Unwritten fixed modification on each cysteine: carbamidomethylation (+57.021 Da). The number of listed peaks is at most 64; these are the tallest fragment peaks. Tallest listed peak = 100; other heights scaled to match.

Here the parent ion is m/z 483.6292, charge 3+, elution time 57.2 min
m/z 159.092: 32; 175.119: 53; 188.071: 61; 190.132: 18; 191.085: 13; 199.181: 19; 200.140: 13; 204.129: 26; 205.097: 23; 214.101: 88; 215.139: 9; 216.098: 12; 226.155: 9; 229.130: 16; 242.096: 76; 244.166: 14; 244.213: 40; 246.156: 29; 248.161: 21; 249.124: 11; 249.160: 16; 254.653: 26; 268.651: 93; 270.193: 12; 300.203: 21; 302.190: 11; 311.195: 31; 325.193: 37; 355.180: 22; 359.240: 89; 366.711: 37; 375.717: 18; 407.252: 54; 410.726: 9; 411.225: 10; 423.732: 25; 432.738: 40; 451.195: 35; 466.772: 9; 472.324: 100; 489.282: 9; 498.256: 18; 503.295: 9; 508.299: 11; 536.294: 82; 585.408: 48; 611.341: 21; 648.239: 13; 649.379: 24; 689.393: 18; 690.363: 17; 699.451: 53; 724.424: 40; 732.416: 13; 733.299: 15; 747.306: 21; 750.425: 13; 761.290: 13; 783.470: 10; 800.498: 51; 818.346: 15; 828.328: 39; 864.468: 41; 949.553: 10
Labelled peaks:
- 175.12: y1
- 246.16: y2
- 359.24: y3
- 472.32: y4
- 585.41: y5
- 699.45: y6
- 800.50: y7
- 270.19: b2
- 407.25: b3
- 204.13: b3++
- 536.29: b4
- 268.65: b4++
- 649.38: b5
- 325.19: b5++
- 750.43: b6
- 375.72: b6++
- 864.47: b7
- 432.74: b7++
- 489.28: b8++
- 229.13: y2-NH3
- 783.47: y7-NH3
- 732.42: b6-H2O
- 366.71: b6-H2O++
- 423.73: b7-H2O++
- 508.30: a4
- 215.14: int(LT)
- 216.10: int(TN)
Possible sequences: {"RIHELTNLLIAR": "99%"}
Formula: C64H113N21O17; Bonds covered: 10 of 11; Source protein: 40S ribosomal protein S3 (EHI_146340, C4LT02); Residues: 79-90; Organism: Entamoeba histolytica; Precursor neutral mass: 1447.866 Da; Order not shown by the fragments: R1-I2

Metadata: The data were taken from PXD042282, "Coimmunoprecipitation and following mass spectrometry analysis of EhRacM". This sample is of Entamoeba histolytica HM-1:IMSS origin. Experimental condition: strain: HM-1:IMSS; material: trophozoites; genotype: HA-EhRacM overexpression; treatment: DSP crosslinking; medium: BIS medium; extract: anti-HA co-immunoprecipitation eluate. Protein cleavage by trypsin. Acquisition was done on Orbitrap Fusion Lumos.